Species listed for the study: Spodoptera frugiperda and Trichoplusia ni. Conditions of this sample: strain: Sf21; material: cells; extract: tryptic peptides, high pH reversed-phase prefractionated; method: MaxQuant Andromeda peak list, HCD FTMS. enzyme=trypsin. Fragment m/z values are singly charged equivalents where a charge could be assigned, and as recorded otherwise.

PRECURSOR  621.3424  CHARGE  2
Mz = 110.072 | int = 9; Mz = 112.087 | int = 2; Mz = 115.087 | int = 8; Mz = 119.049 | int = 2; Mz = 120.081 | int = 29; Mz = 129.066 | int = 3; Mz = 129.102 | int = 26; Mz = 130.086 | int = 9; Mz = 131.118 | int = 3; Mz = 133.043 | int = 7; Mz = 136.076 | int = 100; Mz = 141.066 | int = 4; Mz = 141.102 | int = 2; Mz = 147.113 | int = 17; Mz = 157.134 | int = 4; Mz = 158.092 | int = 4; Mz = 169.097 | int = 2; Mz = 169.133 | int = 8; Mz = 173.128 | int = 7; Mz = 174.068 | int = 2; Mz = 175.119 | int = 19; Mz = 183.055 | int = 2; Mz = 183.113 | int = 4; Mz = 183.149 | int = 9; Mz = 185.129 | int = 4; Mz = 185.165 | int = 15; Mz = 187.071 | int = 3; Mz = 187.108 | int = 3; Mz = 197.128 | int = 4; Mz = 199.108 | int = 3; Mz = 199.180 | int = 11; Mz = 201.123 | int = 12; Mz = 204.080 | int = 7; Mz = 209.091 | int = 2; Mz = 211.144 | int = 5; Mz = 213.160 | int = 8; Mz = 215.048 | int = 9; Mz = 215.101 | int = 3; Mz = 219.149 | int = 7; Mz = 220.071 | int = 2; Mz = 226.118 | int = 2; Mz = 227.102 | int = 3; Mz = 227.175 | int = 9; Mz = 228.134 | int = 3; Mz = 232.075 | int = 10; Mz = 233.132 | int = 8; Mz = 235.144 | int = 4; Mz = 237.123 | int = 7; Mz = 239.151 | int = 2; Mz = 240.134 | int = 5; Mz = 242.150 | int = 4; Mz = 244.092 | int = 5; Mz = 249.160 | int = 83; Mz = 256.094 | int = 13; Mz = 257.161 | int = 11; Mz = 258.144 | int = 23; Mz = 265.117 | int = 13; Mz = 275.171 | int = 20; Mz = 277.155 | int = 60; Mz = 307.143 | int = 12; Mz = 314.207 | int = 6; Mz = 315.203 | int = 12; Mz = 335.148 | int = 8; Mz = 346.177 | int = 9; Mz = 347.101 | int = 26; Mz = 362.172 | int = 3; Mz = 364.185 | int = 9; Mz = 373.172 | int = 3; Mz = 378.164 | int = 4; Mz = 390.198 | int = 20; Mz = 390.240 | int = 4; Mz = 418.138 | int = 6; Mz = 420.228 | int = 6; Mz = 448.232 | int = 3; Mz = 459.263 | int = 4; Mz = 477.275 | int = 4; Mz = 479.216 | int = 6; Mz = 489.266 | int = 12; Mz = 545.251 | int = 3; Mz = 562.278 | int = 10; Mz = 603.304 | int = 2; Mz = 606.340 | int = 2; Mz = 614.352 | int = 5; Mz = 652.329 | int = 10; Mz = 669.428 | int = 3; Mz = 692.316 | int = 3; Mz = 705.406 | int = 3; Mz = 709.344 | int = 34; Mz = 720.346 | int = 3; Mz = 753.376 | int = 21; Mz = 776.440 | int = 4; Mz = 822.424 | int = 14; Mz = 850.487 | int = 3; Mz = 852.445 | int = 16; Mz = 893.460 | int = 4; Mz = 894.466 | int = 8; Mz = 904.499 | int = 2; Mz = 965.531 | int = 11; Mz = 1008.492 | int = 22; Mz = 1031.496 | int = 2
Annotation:
147.113 y1 +K
275.171 y2 +Q
390.198 y3 +D
489.266 y4 +V
652.329 y5 +Y
753.376 y6 +T
852.445 y7 +V
965.531 y8 +I
277.155 b2 +YL
390.240 b3 +I
129.102 y1-H2O
130.086 y1-NH3
257.161 y2-H2O
258.144 y2-NH3
373.172 y3-NH3
249.160 a2
173.128 int. VT-CO
183.113 int. VT-H2O
185.165 int. IV-CO
187.108 int. VD-CO
199.180 int. LI-CO
201.123 int. VT
213.160 int. IV
215.101 int. VD
227.175 int. LI
237.123 int. TY-CO
244.092 int. DQ
265.117 int. TY
314.207 int. IVT
346.177 int. VTY-H2O
364.185 int. VTY
378.164 int. YVD
479.216 int. TYVD
136.076 immonium Y
What it could be: {"YLIVTYVDQK": 0.99}
Elemental formula: C59H92N12O17; Precursor mass error: -0.1 ppm; Explained intensity: 57%; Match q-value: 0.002; Residues whose order the peaks leave open: Y1-L2